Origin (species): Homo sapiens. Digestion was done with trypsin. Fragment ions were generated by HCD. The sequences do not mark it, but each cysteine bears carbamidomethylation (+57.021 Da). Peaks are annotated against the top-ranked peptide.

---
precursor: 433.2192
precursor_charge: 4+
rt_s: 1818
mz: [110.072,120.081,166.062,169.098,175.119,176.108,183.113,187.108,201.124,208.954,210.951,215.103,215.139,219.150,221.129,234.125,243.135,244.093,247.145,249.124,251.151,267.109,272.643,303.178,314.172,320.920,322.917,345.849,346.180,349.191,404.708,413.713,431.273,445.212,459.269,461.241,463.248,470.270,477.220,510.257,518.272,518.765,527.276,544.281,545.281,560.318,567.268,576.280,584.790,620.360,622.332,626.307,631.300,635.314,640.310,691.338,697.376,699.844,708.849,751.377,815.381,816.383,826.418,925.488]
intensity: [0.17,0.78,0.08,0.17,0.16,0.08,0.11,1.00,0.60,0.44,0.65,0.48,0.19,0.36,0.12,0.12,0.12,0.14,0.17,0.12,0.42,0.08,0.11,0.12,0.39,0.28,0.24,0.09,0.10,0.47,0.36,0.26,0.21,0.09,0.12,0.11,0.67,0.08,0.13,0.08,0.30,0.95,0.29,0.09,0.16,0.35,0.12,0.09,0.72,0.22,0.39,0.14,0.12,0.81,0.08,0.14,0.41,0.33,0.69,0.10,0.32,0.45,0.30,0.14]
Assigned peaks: 187.108 is a2 | 518.765 is y8-NH3^2 | 635.314 is y10^2 | 120.081 is imm F | 584.790 is y9^2 | 708.849 is y11^2 | 463.248 is y7^2 | 215.103 is b2 | 349.191 is y5^2 | 697.376 is y5 | 314.172 is b3 | 219.150 is int. VF-CO | 404.708 is y6-H2O^2 | 560.318 is y4 | 699.844 is y11-H2O^2 | 826.418 is y6 | 518.272 is y8-H2O^2 | 527.276 is y8^2 | 413.713 is y6^2 | 431.273 is y3 | 110.072 is imm H | 247.145 is int. VF | 175.119 is y1 | 925.488 is y7 | 626.307 is y10-H2O^2 | 244.093 is int. DQ | 221.129 is int. FT-CO | 249.124 is int. FT | 303.178 is y2 | 461.241 is b4 | 576.280 is y9-NH3^2 | 544.281 is b5-H2O | 267.109 is int. EH
First choice: VDVFTDQVEHEKQR
ID confidence: firm, 99%
PTMs: none | Precursor error: +2.6 ppm | Cleavages seen: 12 of 13 | Measured neutral mass: 1728.848 Da